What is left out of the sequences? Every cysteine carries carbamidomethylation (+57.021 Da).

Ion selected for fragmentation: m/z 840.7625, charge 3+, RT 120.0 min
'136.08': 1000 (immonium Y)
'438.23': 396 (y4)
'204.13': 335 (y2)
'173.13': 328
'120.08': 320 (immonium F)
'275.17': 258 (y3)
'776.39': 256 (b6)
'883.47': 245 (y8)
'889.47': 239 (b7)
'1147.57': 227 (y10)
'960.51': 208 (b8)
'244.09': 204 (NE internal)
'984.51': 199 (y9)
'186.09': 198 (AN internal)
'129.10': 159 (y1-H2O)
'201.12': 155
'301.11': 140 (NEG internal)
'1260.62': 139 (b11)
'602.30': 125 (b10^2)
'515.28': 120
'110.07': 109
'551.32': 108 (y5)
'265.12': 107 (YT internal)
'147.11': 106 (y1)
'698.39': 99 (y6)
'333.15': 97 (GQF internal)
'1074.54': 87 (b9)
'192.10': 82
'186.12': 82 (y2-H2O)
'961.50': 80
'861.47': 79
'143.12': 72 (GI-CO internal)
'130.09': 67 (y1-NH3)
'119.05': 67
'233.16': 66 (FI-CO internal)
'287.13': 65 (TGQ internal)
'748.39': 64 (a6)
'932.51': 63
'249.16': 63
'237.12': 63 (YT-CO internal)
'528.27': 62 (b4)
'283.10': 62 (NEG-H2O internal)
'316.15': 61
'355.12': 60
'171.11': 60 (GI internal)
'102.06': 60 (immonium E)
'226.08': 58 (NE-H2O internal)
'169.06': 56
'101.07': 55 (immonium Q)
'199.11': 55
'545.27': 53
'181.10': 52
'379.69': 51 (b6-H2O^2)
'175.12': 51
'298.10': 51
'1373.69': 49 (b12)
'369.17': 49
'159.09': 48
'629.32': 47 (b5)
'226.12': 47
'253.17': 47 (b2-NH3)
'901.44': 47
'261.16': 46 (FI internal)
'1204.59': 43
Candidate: LREETFIANEGIYTGQFIYAGK
Chance of being right: 99%
Calculated monoisotopic mass: 2519.2696 Da | Matched intensity: 78% | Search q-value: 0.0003 | Order not fixed by the main ion series: L1-E4, G15-Q16

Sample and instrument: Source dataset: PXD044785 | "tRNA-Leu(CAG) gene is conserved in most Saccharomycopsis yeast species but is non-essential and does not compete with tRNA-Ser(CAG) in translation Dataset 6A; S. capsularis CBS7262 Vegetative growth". The sample was prepared from Saccharomycopsis capsularis. Sample conditions: strain: CBS7262; material: cells; time: vegetative growth, 3 days; medium: YPD agar. Protein digestion was performed with trypsin. Fragmentation: HCD; instrument: Q Exactive.